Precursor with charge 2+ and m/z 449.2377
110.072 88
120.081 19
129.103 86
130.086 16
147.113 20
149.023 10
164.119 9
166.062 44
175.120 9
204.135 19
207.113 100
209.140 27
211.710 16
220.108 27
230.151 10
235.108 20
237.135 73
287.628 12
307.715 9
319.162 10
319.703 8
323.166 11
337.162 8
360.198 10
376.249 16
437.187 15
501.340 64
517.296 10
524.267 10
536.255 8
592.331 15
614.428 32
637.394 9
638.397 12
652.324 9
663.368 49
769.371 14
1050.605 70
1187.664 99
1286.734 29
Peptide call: KTFTTN(+0.98)GK [0.85]
Theoretical neutral mass: 896.4603 Da | Mass error: +0.6 ppm | Matched intensity: 17% | From protein: Aconitate hydratase A (citB, P09339) | Organism: Bacillus subtilis | Precursor neutral mass: 896.461 Da | Order taken from the database: F3-T5
Ion assignments: 147.113 y1, 204.135 y2, 319.162 y3, 769.371 y7, 230.151 b2, 129.103 y1-H2O, 130.086 y1-NH3, 120.081 immonium F

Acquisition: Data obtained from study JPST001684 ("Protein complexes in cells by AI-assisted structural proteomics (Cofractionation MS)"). Organism of origin: Bacillus subtilis subsp. subtilis str. 168. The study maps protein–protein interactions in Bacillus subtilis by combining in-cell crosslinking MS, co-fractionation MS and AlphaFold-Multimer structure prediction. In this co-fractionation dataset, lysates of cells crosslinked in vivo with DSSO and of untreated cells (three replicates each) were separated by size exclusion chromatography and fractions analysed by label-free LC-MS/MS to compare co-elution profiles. The sample: strain: 168. Protease for the digest: trypsin. Instrument: Q Exactive.